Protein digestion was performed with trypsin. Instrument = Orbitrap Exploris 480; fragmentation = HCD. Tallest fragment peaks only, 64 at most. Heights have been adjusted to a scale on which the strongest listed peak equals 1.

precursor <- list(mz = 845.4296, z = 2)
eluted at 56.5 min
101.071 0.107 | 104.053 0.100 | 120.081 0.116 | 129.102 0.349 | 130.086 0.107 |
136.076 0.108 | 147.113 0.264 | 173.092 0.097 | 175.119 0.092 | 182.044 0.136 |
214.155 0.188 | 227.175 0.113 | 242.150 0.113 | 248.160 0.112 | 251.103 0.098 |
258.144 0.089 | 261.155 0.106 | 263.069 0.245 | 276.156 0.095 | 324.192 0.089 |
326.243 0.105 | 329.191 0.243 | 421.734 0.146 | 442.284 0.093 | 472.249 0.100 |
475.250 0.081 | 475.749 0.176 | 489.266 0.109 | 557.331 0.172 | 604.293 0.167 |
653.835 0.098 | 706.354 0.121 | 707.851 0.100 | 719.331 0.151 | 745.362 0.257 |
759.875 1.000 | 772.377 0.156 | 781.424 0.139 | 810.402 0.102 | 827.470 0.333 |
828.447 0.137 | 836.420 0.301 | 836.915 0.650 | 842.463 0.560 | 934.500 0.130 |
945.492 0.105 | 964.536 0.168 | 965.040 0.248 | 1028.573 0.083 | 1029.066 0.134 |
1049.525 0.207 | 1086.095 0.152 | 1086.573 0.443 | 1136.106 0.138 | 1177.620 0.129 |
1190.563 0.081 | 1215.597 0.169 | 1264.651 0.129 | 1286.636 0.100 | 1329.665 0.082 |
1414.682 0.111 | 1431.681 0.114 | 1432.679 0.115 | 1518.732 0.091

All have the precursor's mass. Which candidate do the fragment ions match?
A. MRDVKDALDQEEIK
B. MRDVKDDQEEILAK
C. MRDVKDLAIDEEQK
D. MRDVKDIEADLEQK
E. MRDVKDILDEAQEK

It is E, MRDVKDILDEAQEK. Counting the matched b and y ions gives 4 for A, 4 for B, 5 for C, 5 for D and 13 for E.

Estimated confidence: near certain
Fragment assignments:
| m/z | ion |
|---|---|
| 147.113 | y1 |
| 276.156 | y2 |
| 475.250 | y4 |
| 604.293 | y5 |
| 719.331 | y6 |
| 945.492 | y8 |
| 745.362 | b6 |
| 1086.573 | b9 |
| 1215.597 | b10 |
| 1286.636 | b11 |
| 1414.682 | b12 |
| 707.851 | b12^2 |
| 772.377 | b13^2 |
| 129.102 | y1-H2O |
| 130.086 | y1-NH3 |
| 258.144 | y2-H2O |
| 836.420 | precursor-H2O^2 |
| 836.915 | precursor-NH3^2 |
| 101.071 | imm. Q |
| 104.053 | imm. M |